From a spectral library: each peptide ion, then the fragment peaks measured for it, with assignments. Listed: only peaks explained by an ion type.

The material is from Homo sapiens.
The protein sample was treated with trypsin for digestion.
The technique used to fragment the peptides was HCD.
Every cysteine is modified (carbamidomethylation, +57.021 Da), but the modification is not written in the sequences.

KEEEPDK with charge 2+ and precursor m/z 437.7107
<peaks>
{70.0660, 31} (imm P)
{84.0816, 100} (imm K-NH3)
{101.1078, 5} (a1+)
{102.0557, 5} (imm E)
{129.1028, 47} (y1-H2O+)
{130.0870, 17} (y1-NH3+)
{147.1133, 25} (y1+)
{359.1924, 18} (y3+)
{429.1975, 14} (precursor-NH3++)
{617.2812, 5} (y5+)
{728.3141, 5} (b6+)
{746.3227, 7} (y6+)
</peaks>
Match confidence: 0.99